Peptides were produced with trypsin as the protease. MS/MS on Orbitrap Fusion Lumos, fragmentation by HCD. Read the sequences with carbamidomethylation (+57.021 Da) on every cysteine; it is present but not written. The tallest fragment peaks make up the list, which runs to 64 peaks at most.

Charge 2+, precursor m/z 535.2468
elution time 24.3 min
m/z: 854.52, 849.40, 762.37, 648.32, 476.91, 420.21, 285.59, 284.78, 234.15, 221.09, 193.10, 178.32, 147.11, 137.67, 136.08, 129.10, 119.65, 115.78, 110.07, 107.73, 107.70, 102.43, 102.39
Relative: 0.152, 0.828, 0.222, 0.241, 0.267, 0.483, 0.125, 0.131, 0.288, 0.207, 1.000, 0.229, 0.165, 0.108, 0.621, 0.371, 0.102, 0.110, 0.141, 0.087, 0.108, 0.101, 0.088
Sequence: GYSNLDGESK (confidence 99%)
Molecular formula: C44H68N12O19
Precursor error: +6.2 ppm
Share of listed intensity explained: 72%
Bonds covered: 6 of 9
Neutral mass: 1068.479 Da
Peak labels: y1 at 147.11, y2 at 234.15, y4 at 420.21, y6 at 648.32, y7 at 762.37, y8 at 849.40, b2 at 221.09, y1-H2O at 129.10, a2 at 193.10, imm. Y at 136.08